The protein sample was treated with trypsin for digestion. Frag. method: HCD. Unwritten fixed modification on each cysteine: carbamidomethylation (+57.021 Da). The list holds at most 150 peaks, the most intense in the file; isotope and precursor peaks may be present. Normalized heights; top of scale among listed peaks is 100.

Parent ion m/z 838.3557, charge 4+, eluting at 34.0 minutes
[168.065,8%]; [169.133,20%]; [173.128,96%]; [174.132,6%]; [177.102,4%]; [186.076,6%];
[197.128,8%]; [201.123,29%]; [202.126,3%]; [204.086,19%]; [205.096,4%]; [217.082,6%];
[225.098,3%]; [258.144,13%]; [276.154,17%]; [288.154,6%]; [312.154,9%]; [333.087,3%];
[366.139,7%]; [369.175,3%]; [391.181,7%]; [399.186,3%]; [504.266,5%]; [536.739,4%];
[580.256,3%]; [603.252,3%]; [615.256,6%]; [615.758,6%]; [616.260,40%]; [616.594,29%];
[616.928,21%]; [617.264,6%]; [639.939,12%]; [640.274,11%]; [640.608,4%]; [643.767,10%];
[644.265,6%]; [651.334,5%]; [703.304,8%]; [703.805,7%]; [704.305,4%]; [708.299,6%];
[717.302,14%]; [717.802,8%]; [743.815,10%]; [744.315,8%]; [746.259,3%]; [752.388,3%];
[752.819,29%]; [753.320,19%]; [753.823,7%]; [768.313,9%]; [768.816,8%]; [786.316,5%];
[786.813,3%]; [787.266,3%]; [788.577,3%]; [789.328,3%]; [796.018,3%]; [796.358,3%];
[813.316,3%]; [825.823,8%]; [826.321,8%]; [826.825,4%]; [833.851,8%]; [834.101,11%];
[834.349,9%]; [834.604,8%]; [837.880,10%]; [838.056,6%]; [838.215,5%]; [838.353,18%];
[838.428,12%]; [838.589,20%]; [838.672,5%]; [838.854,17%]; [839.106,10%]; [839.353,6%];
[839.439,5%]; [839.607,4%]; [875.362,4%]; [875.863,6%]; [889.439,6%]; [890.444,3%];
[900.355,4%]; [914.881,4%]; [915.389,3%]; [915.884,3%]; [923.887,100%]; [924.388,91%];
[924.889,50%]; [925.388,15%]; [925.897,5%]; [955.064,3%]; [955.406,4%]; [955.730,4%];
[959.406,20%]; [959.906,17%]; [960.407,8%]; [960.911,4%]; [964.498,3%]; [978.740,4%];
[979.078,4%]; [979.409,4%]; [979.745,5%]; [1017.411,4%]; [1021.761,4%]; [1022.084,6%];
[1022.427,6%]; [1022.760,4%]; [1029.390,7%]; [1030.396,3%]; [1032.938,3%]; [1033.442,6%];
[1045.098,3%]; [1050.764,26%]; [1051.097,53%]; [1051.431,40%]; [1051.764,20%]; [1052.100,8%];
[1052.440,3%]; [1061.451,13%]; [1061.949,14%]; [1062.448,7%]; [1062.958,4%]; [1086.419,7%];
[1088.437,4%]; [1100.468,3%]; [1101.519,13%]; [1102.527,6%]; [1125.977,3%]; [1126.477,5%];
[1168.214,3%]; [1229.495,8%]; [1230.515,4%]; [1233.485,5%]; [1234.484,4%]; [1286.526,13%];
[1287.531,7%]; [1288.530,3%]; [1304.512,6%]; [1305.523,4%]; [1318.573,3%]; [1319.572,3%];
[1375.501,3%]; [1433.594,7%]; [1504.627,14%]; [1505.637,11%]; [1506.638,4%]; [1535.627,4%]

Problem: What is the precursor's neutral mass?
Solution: 3349.394 Da, obtained as 4 × (m/z − 1.00728).

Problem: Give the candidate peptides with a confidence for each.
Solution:
  SLSEADSHCLEGFAPVDGCGCPDHTFLDEK, probability 99%

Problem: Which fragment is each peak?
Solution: 169.133 (internal-PV-CO) | 173.128 (a2) | 174.132 (a2 13C) | 177.102 (internal-GF-CO) | 197.128 (internal-PV) | 201.123 (b2) | 202.126 (b2 13C) | 205.096 (internal-GF) | 217.082 (internal-SE) | 225.098 (internal-SH) | 258.144 (y2-H2O) | 276.154 (y2) | 288.154 (b3) | 312.154 (internal-PVD) | 333.087 (internal-DGC) | 369.175 (internal-PVDG) | 391.181 (y3) | 399.186 (b4-H2O) | 504.266 (y4) | 615.256 (b11^2+) | 615.758 (b11^2+ 13C) | 616.260 (y16^3+) | 616.594 (y16^3+ 13C) | 616.928 (y16^3+ 13C2) | 617.264 (y16^3+ 13C3) | 639.939 (y17^3+) | 640.274 (y17^3+ 13C) | 640.608 (y17^3+ 13C2) | 643.767 (b12^2+) | 644.265 (b12^2+ 13C) | 651.334 (y5) | 708.299 (b13-H2O^2+) | 717.302 (b13^2+) | 717.802 (b13^2+ 13C) | 743.815 (b14-H2O^2+) | 744.315 (b14-H2O^2+ 13C) | 752.819 (b14^2+) | 753.320 (b14^2+ 13C) | 753.823 (b14^2+ 13C2) | 768.313 (y13^2+) | 768.816 (y13^2+ 13C) | 825.823 (y14^2+) | 826.321 (y14^2+ 13C) | 826.825 (y14^2+ 13C2) | 833.851 (parent-H2O^4+) | 834.101 (parent-NH3^4+) | 834.349 (parent-NH3^4+ 13C) | 834.604 (parent-NH3^4+ 13C2) | 838.353 (parent^4+) | 875.362 (y15^2+) | 875.863 (y15^2+ 13C) | 889.439 (y7) | 890.444 (y7 13C) | 914.881 (y16-H2O^2+) | 915.389 (y16-H2O^2+ 13C) | 915.884 (y16-H2O^2+ 13C2) | 923.887 (y16^2+) | 924.388 (y16^2+ 13C) | 924.889 (y16^2+ 13C2) | 925.388 (y16^2+ 13C3) | 955.064 (y25^3+) | 955.406 (y25^3+ 13C) | 959.406 (y17^2+) | 959.906 (y17^2+ 13C) | 960.407 (y17^2+ 13C2) | 960.911 (y17^2+ 13C3) | 978.740 (y26^3+) | 979.078 (y26^3+ 13C) | 979.409 (y26^3+ 13C2) | 979.745 (y26^3+ 13C3) | 1021.761 (y27^3+) | 1032.938 (y18^2+) | 1033.442 (y18^2+ 13C) | 1050.764 (y28^3+) | 1051.097 (y28^3+ 13C) | 1051.431 (y28^3+ 13C2) | 1051.764 (y28^3+ 13C3) | 1061.451 (y19^2+) | 1061.949 (y19^2+ 13C) | 1062.448 (y19^2+ 13C2) | 1062.958 (y19^2+ 13C3) | 1100.468 (b10) | 1101.519 (y9) | 1102.527 (y9 13C) | 1125.977 (y20^2+) | 1126.477 (y20^2+ 13C) | 1229.495 (b11) | 1286.526 (b12) | 1287.531 (b12 13C) | 1288.530 (b12 13C2) | 1318.573 (y11) | 1319.572 (y11 13C) | 1433.594 (b13) | 1504.627 (b14) | 1505.637 (b14 13C) | 1506.638 (b14 13C2) | 1535.627 (y13)